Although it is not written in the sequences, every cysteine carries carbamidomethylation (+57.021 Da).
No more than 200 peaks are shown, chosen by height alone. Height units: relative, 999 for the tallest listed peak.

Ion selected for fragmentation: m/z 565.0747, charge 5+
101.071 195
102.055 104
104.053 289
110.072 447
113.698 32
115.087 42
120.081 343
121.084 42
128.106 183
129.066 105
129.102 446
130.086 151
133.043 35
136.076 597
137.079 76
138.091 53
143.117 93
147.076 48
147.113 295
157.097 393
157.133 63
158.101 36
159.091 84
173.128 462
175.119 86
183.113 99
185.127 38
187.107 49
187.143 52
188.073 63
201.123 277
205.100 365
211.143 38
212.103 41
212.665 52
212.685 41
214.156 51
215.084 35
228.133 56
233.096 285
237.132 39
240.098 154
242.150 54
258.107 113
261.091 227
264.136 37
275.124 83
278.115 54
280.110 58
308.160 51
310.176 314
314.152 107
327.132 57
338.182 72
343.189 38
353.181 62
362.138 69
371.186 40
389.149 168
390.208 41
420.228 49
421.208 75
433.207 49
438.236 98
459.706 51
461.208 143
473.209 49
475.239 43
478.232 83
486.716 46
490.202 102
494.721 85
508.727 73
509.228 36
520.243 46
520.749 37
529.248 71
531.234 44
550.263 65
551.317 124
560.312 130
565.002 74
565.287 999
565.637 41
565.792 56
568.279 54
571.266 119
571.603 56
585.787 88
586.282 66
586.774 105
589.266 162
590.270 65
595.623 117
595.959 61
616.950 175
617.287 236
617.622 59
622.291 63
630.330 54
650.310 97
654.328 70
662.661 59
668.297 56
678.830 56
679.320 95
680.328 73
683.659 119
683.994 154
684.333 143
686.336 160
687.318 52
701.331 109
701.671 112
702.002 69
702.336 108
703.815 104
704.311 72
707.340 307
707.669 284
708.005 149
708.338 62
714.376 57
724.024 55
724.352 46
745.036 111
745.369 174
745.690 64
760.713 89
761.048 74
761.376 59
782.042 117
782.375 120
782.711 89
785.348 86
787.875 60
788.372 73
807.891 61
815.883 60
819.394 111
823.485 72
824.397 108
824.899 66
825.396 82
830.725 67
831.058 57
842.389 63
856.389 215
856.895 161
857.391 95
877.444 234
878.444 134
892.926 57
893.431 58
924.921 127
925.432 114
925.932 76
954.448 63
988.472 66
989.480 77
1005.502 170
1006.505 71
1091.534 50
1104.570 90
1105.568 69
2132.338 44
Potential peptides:
- VTMEQLATVHHEM(ox)GHVQYYLQYK 99%
PTMs: oxidation on M13 | Molecular formula: C126H189N33O37S2 | Calculated mass: 2820.3364 Da | Error: +0.3 ppm | Cleavages seen: 17 of 22 | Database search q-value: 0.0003 | Protein: Angiotensin-converting enzyme (Ace, P09470) | Location: 385-407 | Taxon: Mus musculus | Observed mass: 2820.337 Da | Stretches of unproven order: V1-T2, T8-V9, E12-H15
Assigned peaks: imm(Q) = 101.071 | imm(E) = 102.055 | imm(M) = 104.053 | imm(H) = 110.072 | y1-H2O = 129.102 | y1-NH3 = 130.086 | imm(Y) = 136.076 | imm(Y) isotope = 137.079 | y2-NH3++ = 147.076 | y1 = 147.113 | internal LA-CO = 157.133 | a2 = 173.128 | b2-H2O = 183.113 | internal LA = 185.127 | b2 = 201.123 | internal TM-CO = 205.100 | internal QL-CO = 214.156 | internal TM-H2O = 215.084 | internal VQ = 228.133 | internal TM = 233.096 | internal VH = 237.132 | internal EQ-H2O = 240.098 | internal QL = 242.150 | internal EQ = 258.107 | internal ME = 261.091 | internal HH = 275.124 | y2 = 310.176 | b3-H2O = 314.152 | internal YY = 327.132 | internal TVH = 338.182 | internal TME = 362.138 | internal MEQ = 389.149 | y3-NH3 = 421.208 | y3 = 438.236 | b4 = 461.208 | internal TVHH = 475.239 | y4 = 551.317 | internal QYYL = 568.279 | y13+++ = 571.266 | y13+++ isotope = 571.603 | b5 = 589.266 | b5 isotope = 590.270 | y14+++ = 616.950 | y14+++ isotope = 617.287 | y14+++ 2nd isotope = 617.622 | y16+++ = 683.659 | y16+++ isotope = 683.994 | y16+++ 2nd isotope = 684.333 | y17+++ = 707.340 | y17+++ isotope = 707.669 | y17+++ 2nd isotope = 708.005 | y17+++ 3rd isotope = 708.338 | y5 = 714.376 | y18+++ = 745.036 | y18+++ isotope = 745.369 | y12++ = 787.875 | y12++ isotope = 788.372 | y13-CH4SO++ = 824.397 | y13-CH4SO++ isotope = 824.899 | y13-CH4SO++ 2nd isotope = 825.396 | y20+++ = 830.725 | y20+++ isotope = 831.058 | y13++ = 856.389 | y13++ isotope = 856.895 | y13++ 2nd isotope = 857.391 | y6 = 877.444 | y6 isotope = 878.444 | y14-CH4SO++ = 892.926 | y14-CH4SO++ isotope = 893.431 | y14++ = 924.921 | y7-NH3 = 988.472 | y7-NH3 isotope = 989.480 | y7 = 1005.502 | y7 isotope = 1006.505 | y8 = 1104.570 | y8 isotope = 1105.568

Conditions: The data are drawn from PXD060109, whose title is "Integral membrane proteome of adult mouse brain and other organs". The sample comes from Mus musculus. Conditions of this sample: genotype: wild type; material: kidney; extract: integral membrane fraction (carbonate-extracted); time: adult. Peptides were produced with trypsin as the protease.